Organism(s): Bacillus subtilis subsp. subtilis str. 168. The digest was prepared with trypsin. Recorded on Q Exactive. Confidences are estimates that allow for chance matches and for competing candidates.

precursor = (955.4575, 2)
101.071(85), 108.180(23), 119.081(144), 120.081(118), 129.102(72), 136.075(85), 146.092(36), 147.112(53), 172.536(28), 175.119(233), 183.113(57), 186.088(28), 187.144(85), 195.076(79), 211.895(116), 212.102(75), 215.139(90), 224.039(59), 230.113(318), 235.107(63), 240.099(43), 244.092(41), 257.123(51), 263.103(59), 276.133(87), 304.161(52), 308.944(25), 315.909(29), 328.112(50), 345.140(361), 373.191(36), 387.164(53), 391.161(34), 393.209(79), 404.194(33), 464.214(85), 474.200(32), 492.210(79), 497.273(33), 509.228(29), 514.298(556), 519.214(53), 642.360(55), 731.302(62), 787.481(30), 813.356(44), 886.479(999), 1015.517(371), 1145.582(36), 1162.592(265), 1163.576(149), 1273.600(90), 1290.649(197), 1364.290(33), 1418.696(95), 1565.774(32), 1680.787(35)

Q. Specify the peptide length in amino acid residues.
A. Number of residues: 15.

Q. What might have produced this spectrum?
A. {"TQDFQQFEPFQPIER": "99%"}

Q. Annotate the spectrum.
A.
m/z 175.119: y1
m/z 304.161: y2
m/z 514.298: y4
m/z 642.360: y5
m/z 886.479: y7
m/z 1015.517: y8
m/z 1162.592: y9
m/z 1290.649: y10
m/z 1418.696: y11
m/z 1565.774: y12
m/z 1680.787: y13
m/z 230.113: b2
m/z 345.140: b3
m/z 492.210: b4
m/z 497.273: y4-NH3
m/z 212.102: b2-H2O
m/z 328.112: b3-NH3
m/z 474.200: b4-H2O
m/z 731.302: b6-NH3
m/z 464.214: a4
m/z 235.107: int. DF-CO
m/z 244.092: int. QD
m/z 257.123: int. QQ
m/z 263.103: int. DF
m/z 276.133: int. FQ
m/z 391.161: int. QDF
m/z 404.194: int. FQQ
m/z 101.071: Imm-Q
m/z 120.081: Imm-F

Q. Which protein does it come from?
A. Uncharacterized protein YqjN (yqjN, P54551), residues 332 to 346.

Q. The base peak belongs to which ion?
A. The m/z 886.479 peak is y7, meaning the last 7 residues (PFQPIER), charge 1+.